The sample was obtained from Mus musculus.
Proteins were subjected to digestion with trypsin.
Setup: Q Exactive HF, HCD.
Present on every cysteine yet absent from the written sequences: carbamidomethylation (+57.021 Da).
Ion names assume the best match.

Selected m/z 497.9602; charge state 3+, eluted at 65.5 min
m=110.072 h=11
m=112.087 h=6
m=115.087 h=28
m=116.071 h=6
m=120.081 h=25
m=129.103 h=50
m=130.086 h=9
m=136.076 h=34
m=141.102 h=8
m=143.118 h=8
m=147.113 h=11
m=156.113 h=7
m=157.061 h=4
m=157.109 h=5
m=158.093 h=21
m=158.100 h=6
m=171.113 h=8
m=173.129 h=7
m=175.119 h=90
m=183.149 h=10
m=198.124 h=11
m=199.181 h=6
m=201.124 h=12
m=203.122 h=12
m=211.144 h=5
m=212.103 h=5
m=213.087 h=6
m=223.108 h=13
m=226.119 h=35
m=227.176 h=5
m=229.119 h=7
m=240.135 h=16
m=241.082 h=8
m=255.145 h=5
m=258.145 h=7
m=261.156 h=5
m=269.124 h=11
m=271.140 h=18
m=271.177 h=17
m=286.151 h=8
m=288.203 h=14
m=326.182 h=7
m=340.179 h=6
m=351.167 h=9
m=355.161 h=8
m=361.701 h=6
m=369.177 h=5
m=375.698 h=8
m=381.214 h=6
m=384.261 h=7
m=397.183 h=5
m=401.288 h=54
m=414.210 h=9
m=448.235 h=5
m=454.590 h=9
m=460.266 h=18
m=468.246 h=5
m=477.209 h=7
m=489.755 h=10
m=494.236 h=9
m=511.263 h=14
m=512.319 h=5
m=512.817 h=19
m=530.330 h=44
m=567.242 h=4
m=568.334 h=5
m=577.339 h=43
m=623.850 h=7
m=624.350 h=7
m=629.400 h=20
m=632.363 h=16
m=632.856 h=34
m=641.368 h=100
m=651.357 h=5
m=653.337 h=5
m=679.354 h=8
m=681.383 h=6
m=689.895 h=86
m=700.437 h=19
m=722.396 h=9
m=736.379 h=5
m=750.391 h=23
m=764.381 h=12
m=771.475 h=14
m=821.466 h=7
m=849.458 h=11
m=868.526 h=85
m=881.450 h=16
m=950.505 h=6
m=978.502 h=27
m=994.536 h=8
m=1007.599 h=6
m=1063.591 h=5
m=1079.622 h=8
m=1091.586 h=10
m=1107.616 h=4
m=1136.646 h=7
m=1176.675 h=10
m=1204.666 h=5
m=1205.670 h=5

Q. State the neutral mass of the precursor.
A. 1490.859 Da. Working: subtract the proton mass 1.00728 from the m/z, then multiply by 3.

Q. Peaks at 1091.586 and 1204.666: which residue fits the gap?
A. Measured gap 113.080 versus residue mass 113.084: a match to leucine or isoleucine (L/I).

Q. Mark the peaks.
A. Imm-R-17 at 112.087, internal-AV-28 at 143.118, y1-18 at 157.109, y1-17 at 158.093, internal-AV at 171.113, y1 at 175.119, a2 at 183.149, internal-PQ-28 at 198.124, internal-LL-28 at 199.181, internal-VE-28 at 201.124, b2 at 211.144, internal-PQ at 226.119, internal-LL at 227.176, internal-VE at 229.119, internal-PAA at 240.135, y2-17 at 271.177, internal-ER at 286.151, y2 at 288.203, internal-PQE at 355.161, y3-17 at 384.261, y3 at 401.288, internal-QER at 414.210, y12^3 at 460.266, b4 at 468.246, internal-PQER at 511.263, y4-18 at 512.319, y9^2 at 512.817, y4 at 530.330, y10-18^2 at 568.334, y10^2 at 577.339, b5 at 624.350, y5 at 629.400, y11-18^2 at 632.363, y11-17^2 at 632.856, y11^2 at 641.368, internal-PQERPA at 679.354, y12-17^2 at 681.383, y12^2 at 689.895, y6 at 700.437, y7 at 771.475, y8 at 868.526, y9-17 at 1007.599, a10 at 1063.591, b10 at 1091.586, y10-17 at 1136.646, a11 at 1176.675, b11 at 1204.666, b11+i at 1205.670

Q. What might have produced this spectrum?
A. IPQERPAAVELLR (prob. 0.99)